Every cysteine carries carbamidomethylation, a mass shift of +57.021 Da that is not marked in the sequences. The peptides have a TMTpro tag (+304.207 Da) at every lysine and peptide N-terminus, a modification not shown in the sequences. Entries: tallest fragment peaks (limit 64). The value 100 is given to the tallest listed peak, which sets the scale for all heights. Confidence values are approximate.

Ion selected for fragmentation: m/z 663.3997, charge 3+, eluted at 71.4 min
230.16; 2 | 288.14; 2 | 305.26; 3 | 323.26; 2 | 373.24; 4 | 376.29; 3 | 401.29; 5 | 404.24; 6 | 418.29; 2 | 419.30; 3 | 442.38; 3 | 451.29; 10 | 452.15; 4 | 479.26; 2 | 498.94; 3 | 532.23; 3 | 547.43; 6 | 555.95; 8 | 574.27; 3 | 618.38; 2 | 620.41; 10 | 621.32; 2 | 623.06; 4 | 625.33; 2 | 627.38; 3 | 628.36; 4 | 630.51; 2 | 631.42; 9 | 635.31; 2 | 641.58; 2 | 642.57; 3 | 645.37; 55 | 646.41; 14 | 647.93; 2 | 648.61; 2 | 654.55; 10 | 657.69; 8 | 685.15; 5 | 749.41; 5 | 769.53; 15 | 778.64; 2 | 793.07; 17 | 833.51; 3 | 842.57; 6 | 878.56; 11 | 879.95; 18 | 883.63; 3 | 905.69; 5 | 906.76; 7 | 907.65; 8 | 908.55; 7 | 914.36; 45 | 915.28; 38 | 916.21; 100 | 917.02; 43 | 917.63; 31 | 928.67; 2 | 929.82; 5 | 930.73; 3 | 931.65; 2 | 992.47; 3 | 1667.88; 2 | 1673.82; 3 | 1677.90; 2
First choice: VSEEENLKK 0.90
Modifications: only the fixed ones
Formula: C69[13C]21H153N15[15N]6O27
Monoisotopic mass: 1987.1771 Da
Error: +0.1 ppm
Bonds covered: 6 of 8
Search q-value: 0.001
Annotated peaks: 376.29 (a1+), 404.24 (b1+), 442.38 (y2++), 451.29 (y1+), 452.15 (y1+ isotope), 498.94 (y3++), 555.95 (y4++), 620.41 (b3+ or y5++), 685.15 (y6++), 769.53 (b8++), 793.07 (y8++), 878.56 (b5+), 883.63 (y2+), 992.47 (b6+)

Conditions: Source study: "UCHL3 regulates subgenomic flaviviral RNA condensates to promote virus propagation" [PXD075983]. The sample is from Homo sapiens. Sample details: strain: HEK293; material: streptavidin pulldown of cell lysate; extract: biotinylated proteins (BASU proximity labelling, streptavidin enrichment); mixed conditions: ZIKV sfRNA-BoxB or control RNA motif, Zika virus or mock infection. The proteins underwent trypsin digestion. Instrument and fragmentation method: Q Exactive HF, CID. The fragment scans are low resolution (about ±0.5 m/z).